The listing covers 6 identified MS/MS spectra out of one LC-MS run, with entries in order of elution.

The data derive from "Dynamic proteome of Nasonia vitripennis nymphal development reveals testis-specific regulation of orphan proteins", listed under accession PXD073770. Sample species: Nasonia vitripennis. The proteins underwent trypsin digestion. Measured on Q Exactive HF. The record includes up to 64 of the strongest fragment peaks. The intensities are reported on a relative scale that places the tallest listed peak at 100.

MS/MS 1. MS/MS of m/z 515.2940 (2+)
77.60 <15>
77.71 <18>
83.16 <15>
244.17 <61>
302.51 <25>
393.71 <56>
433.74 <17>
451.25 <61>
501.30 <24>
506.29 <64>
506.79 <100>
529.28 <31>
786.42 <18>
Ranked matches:
1) RRTDEKPK (0.90)
Modifications: none
Monoisotopic mass: 1028.5727 Da
Cleavages seen: 2 of 7
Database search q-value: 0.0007
Matched peaks: y_2 244.17, b_6^2+ 393.71, y_4 501.30, p-H2O^2+ 506.29, b_4 529.28, b_6 786.42

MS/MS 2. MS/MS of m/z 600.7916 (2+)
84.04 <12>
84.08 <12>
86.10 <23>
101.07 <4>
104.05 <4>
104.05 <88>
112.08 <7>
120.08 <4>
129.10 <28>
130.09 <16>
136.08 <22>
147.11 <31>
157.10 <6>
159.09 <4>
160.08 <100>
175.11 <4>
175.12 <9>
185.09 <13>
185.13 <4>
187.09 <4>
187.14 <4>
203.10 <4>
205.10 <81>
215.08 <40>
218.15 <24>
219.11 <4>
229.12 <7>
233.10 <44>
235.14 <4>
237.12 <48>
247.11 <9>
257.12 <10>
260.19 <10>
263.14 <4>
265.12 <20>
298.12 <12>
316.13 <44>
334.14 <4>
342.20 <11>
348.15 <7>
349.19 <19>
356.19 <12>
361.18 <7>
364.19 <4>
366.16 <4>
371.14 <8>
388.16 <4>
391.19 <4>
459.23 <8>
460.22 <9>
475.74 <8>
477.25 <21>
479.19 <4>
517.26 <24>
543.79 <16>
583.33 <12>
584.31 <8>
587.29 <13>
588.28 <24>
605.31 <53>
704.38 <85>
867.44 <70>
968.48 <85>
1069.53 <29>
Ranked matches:
1) MTTYVQQMAK (0.99)
Modifications: none
Monoisotopic mass: 1199.5679 Da
Cleavages seen: 9 of 9
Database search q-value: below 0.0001
Matched peaks: imm Q-NH3 84.04, imm K-NH3 84.08, imm Q 101.07, imm M 104.05, y_1-H2O 129.10, y_1-NH3 130.09, imm Y 136.08, y_1 147.11, internal TT-H2O 185.09, internal TT 203.10, a_2 205.10, b_2-H2O 215.08, y_2 218.15, b_2 233.10, internal YV-CO 235.14, internal TY-CO 237.12, internal TY-H2O 247.11, internal QQ 257.12, internal YV 263.14, internal TY 265.12, b_3-H2O 316.13, b_3 334.14, internal TTY-H2O 348.15, y_3 349.19, internal VQQ 356.19, internal TYV 364.19, internal TTY 366.16, internal QQM 388.16, internal YVQ 391.19, y_4-H2O 459.23, y_4-NH3 460.22, y_8-H2O^2+ 475.74, y_4 477.25, y_5-NH3 588.28, y_5 605.31, y_6 704.38, y_7 867.44, y_8 968.48, y_9 1069.53

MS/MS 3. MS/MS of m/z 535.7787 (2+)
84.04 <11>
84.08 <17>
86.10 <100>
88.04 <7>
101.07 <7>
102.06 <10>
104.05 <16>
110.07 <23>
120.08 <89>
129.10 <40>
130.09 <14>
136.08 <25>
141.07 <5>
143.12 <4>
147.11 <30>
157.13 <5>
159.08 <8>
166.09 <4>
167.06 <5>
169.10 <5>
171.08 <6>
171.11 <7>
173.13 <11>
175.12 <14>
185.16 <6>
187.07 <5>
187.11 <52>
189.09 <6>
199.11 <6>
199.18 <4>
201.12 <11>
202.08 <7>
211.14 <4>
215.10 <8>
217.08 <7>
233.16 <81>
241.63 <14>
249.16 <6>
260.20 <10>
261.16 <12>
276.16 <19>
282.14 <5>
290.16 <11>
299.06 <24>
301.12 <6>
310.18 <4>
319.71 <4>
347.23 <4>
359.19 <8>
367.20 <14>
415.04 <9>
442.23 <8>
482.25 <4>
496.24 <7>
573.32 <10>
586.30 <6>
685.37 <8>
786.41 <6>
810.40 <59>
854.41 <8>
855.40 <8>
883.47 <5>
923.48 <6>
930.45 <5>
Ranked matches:
1) FISNIEGYK (0.99)
Modifications: none
Monoisotopic mass: 1069.5444 Da
Cleavages seen: 6 of 8
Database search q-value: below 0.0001
Matched peaks: imm E-H2O 84.04, imm K-NH3 84.08, imm L/I 86.10, imm E 102.06, imm F 120.08, y_1-H2O 129.10, y_1-NH3 130.09, imm Y 136.08, y_1 147.11, internal EG-CO 159.08, internal IS-CO 173.13, internal EG 187.07, internal IS 201.12, internal SN 202.08, a_2 233.16, b_2 261.16, y_2 310.18, y_3 367.20, y_4 496.24, y_7 810.40, y_8 923.48
Another precursor seems to contribute: MPRPPPPEMPESLK (3+, m/z 535.94): y_2 260.20, y_3 347.23, b_4 482.25, y_5 573.32, y_8 930.45

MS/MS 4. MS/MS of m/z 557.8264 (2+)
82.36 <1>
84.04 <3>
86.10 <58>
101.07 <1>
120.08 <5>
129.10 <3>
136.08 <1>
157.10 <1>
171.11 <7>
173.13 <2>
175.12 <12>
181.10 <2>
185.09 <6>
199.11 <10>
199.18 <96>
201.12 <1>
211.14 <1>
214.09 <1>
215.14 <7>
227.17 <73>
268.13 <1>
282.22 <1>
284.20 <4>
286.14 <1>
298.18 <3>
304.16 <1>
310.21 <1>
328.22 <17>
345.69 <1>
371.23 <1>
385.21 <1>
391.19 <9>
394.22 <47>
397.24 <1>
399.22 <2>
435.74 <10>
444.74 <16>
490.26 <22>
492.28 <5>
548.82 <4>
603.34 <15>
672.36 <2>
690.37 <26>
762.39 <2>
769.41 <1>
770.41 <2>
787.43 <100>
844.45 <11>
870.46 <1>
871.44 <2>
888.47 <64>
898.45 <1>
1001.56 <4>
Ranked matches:
1) LITPSIVSER (0.99)
Modifications: none
Monoisotopic mass: 1113.6394 Da
Cleavages seen: 9 of 9
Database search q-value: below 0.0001
Species: Nasonia vitripennis
Matched peaks: imm E-H2O 84.04, imm L/I 86.10, internal PS-CO 157.10, internal TP-CO 171.11, internal SI-CO 173.13, y_1 175.12, internal TP-H2O 181.10, internal PS 185.09, internal TP 199.11, a_2 199.18, internal SI 201.12, internal IT 215.14, b_2 227.17, internal TPS-H2O 268.13, internal TPS 286.14, internal PSI 298.18, y_2 304.16, b_3-H2O 310.21, b_3 328.22, y_6^2+ 345.69, y_7-H2O^2+ 385.21, y_3 391.19, y_7^2+ 394.22, internal PSIV 397.24, internal ITPS 399.22, y_8-H2O^2+ 435.74, y_8^2+ 444.74, y_4 490.26, y_9-H2O^2+ 492.28, p-H2O^2+ 548.82, y_5 603.34, y_6-H2O 672.36, y_6 690.37, y_7 787.43, y_8-H2O 870.46, y_8-NH3 871.44, y_8 888.47, y_9 1001.56

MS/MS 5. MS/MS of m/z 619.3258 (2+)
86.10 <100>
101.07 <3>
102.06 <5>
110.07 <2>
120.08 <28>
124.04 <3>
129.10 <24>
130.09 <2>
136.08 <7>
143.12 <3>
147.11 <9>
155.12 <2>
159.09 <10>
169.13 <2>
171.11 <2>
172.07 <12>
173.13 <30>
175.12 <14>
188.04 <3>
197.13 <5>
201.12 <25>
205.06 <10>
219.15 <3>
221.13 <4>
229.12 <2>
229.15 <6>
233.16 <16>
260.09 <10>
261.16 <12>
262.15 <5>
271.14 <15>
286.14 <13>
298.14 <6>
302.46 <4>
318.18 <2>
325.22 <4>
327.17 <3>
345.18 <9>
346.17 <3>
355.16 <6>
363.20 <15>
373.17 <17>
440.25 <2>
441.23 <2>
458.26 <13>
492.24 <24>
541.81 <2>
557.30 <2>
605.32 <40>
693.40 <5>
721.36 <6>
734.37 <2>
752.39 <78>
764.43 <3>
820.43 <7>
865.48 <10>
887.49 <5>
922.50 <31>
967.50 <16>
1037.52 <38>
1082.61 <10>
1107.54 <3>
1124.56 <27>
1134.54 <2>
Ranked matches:
1) LSDGLFLETSR (0.99)
Modifications: none
Monoisotopic mass: 1236.6350 Da
Cleavages seen: 10 of 10
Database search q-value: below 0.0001
Species: Nasonia vitripennis
Matched peaks: imm L/I 86.10, imm E 102.06, imm F 120.08, internal GL-CO 143.12, internal GL 171.11, a_2 173.13, y_1 175.12, b_2 201.12, internal SDG 260.09, y_2 262.15, internal DGL 286.14, b_3-H2O 298.14, internal GLF 318.18, a_4 345.18, y_3-NH3 346.17, b_4-H2O 355.16, y_3 363.20, b_4 373.17, y_4 492.24, y_5 605.32, y_6 752.39, y_7 865.48, y_8 922.50, y_9 1037.52, y_10-NH3 1107.54, y_10 1124.56

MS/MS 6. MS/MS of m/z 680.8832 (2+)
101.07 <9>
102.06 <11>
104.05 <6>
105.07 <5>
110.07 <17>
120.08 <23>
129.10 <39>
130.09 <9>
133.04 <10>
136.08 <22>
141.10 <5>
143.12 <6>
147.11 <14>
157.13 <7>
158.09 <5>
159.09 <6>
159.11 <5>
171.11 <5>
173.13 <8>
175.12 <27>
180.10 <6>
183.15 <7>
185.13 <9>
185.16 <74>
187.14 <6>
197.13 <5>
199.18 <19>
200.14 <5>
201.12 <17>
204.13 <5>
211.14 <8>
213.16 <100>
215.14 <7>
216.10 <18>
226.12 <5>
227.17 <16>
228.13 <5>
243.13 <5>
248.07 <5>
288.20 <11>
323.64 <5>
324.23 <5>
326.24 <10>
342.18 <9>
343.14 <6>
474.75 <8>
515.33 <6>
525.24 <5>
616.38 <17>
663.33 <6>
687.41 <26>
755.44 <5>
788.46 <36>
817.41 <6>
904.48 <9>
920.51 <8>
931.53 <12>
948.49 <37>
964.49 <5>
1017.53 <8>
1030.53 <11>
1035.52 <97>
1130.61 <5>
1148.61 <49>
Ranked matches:
1) VLLSC(cam)TATNILR (0.99)
Modifications: carbamidomethylation on C5
Monoisotopic mass: 1359.7544 Da
Cleavages seen: 9 of 11
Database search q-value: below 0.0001
Species: Nasonia vitripennis
Matched peaks: imm C(cam) 133.04, y_1-NH3 158.09, internal LS-CO 173.13, y_1 175.12, a_2 185.16, internal LL-CO 199.18, internal NI-CO 200.14, internal LS 201.12, b_2 213.16, internal TN 216.10, internal LL 227.17, internal NI 228.13, internal SC(cam) 248.07, y_2 288.20, b_3 326.24, y_8^2+ 474.75, y_4 515.33, y_5 616.38, y_6 687.41, y_7 788.46, y_8 948.49, y_9 1035.52, y_10-H2O 1130.61, y_10 1148.61